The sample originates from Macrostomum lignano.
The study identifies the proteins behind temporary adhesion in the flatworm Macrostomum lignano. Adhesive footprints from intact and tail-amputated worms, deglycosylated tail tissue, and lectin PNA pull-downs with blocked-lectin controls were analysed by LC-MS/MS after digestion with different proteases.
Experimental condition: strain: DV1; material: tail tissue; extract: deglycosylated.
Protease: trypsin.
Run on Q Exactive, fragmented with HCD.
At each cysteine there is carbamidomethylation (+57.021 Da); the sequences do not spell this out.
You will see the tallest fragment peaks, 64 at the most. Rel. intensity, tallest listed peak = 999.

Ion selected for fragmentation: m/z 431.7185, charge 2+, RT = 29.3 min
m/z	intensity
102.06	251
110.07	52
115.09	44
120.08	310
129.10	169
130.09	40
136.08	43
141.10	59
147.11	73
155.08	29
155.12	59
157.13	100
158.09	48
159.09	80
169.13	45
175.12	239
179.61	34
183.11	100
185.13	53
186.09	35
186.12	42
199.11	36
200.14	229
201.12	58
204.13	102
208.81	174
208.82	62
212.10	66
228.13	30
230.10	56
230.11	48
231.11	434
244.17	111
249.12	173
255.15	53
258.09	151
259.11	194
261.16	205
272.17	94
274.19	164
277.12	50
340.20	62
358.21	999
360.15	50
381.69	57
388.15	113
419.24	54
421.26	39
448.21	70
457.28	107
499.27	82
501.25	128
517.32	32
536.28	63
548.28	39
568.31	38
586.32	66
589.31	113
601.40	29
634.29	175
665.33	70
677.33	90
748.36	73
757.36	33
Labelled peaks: a1 = 102.06; imm(F) = 120.08; y1-H2O = 129.10; y1-NH3 = 130.09; y1 = 147.11; y4^2+ = 179.61; y2-H2O = 186.12; y2 = 204.13; int(PGG) = 212.10; a2 = 249.12; b2-H2O = 259.11; y3 = 261.16; b2 = 277.12; y4-H2O = 340.20; y4 = 358.21; b3-H2O = 388.15; y5 = 457.28; y6-H2O = 568.31; y6 = 586.32
What it could be:
1. EFEVPGGK (confidence 0.99)
Modifications: none; Mass error: -0.9 ppm; Cleavages seen: 6 of 7; Neutral mass: 861.422 Da